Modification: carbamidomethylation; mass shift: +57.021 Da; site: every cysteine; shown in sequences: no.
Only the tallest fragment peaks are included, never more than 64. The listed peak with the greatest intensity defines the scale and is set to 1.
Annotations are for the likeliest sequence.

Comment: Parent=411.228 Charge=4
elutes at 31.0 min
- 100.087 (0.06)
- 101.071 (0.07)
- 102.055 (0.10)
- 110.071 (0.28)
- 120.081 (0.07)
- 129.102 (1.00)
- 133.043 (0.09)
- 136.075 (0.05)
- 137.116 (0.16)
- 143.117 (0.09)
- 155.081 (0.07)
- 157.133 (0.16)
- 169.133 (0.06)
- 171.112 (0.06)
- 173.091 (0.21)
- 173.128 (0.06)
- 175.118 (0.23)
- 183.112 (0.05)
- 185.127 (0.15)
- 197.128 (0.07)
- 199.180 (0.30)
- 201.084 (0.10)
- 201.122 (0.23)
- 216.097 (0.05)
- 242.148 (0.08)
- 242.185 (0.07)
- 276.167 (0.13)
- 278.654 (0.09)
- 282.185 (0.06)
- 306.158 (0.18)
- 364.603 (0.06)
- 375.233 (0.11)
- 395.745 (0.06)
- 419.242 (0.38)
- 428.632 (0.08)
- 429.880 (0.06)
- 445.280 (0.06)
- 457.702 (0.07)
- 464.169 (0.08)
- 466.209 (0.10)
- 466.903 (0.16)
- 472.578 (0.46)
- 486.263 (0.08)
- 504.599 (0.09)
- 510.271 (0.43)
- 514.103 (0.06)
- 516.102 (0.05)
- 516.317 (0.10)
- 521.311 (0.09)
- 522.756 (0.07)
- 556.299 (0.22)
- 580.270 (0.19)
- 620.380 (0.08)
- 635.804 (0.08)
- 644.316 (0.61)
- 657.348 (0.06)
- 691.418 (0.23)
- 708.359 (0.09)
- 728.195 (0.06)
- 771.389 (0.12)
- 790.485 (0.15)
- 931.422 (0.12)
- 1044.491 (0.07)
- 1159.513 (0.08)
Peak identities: 110.071 [immonium H]; 133.043 [immonium C(cam)]; 169.133 [b3-H2O 2+]; 175.118 [y1]; 199.180 [a2]; 216.097 [internal-NT]; 242.185 [b4 2+]; 278.654 [y4 2+]; 306.158 [y2]; 419.242 [y3]; 429.880 [y10 3+]; 457.702 [y7-NH3 2+]; 466.209 [y7 2+]; 472.578 [y11 3+]; 510.271 [y12 3+]; 522.756 [y8 2+]; 556.299 [y4]; 580.270 [y9 2+]; 635.804 [y10-NH3 2+]; 644.316 [y10 2+]; 657.348 [y5]; 708.359 [y11 2+]; 771.389 [y6]; 931.422 [y7]
Suggested sequence: LLKKDLCNTHLMR - high, 99%
Modified residues: only the fixed ones; Intensity explained: 48%; Bonds covered: 12 of 12; Species: Homo sapiens; Neutral mass: 1640.883 Da; Order taken from the database: none

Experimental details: Sample species: Homo sapiens. Sample details: extract: whole proteome; method: triplex SILAC (light/medium/heavy), basic reversed-phase fractionation, Q Exactive; silac mix: light lenalidomide 1 uM, medium lenalidomide 10 uM, heavy DMSO; fraction: 13. The enzyme used for digestion was trypsin. Fragmentation by HCD.